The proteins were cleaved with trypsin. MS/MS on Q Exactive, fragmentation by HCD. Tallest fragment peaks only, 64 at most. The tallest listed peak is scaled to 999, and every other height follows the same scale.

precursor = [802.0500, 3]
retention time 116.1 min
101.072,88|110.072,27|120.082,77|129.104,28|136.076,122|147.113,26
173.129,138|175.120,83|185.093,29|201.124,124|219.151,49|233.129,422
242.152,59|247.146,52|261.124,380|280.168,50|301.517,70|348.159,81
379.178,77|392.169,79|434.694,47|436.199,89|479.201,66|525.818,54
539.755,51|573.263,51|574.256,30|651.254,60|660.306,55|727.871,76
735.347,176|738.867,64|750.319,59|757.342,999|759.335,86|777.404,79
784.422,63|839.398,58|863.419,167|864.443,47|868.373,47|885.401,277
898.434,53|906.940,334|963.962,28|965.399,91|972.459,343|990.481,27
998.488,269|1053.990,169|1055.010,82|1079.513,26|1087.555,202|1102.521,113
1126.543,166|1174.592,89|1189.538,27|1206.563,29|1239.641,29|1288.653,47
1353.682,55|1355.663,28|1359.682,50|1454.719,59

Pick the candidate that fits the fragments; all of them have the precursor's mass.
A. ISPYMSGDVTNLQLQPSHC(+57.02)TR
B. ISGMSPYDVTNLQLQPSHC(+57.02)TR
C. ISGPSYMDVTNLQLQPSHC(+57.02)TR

The answer is A, ISPYMSGDVTNLQLQPSHC(+57.02)TR. The b and y ions that match come to 19 for A, 15 for B and 15 for C.

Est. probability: 0.99
Assignments:
757.342,y6
233.129,internal PY-CO
261.124,internal PY
972.459,y17^2
906.940,y16^2
885.401,y7
998.488,y8
735.347,y19^3
1053.990,y18^2
863.419,y15^2
1126.543,y9
173.129,a2
201.124,b2
136.076,imm. Y
1102.521,y19^2
436.199,y3
101.072,imm. Q
175.120,y1
348.159,internal SPY
777.404,y13^2
379.178,y6^2
727.871,y12^2
479.201,internal SPYM
242.152,internal LQ
1454.719,y12
1353.682,y11
898.434,y16-NH3^2
573.263,y4
280.168,b3-H2O
434.694,y7-NH3^2
868.373,y7-NH3
185.093,internal SP
1239.641,y10
963.962,y17-NH3^2
110.072,imm. H